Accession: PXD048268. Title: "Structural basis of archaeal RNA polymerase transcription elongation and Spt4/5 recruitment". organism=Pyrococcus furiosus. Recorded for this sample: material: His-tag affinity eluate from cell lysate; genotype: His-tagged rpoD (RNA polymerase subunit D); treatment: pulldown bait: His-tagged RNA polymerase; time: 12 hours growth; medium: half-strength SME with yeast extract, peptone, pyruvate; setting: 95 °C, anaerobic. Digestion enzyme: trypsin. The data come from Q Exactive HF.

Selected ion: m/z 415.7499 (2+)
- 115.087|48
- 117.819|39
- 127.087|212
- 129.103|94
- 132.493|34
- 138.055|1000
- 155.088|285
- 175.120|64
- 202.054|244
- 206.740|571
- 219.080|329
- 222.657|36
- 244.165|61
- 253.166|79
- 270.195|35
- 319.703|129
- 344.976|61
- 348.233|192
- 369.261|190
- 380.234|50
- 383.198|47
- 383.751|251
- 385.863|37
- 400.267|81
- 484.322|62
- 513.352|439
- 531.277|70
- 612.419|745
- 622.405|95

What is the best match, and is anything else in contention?
AM(+15.99)VIRPK
Probability correct: 99%
Other possibilities: none close

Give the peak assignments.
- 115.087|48 ?
- 117.819|39 ?
- 127.087|212 ?
- 129.103|94 y1-H2O
- 132.493|34 ?
- 138.055|1000 ?
- 155.088|285 ?
- 175.120|64 ?
- 202.054|244 ?
- 206.740|571 ?
- 219.080|329 b2
- 222.657|36 ?
- 244.165|61 y2
- 253.166|79 ?
- 270.195|35 ?
- 319.703|129 ?
- 344.976|61 ?
- 348.233|192 y6-CH4SO 2+
- 369.261|190 int VIR
- 380.234|50 y6 2+
- 383.198|47 ?
- 383.751|251 parent-CH4SO 2+
- 385.863|37 ?
- 400.267|81 y3
- 484.322|62 ?
- 513.352|439 y4
- 531.277|70 ?
- 612.419|745 y5
- 622.405|95 ?

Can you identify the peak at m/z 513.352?
Assignment for m/z 513.352: y4, i.e. the last 4 residues (IRPK), charge 1+.

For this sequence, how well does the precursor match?
Compared with the calculated m/z (415.7495), the error amounts to +1.0 ppm.

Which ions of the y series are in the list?
y2, y3, y4, y5 and y6.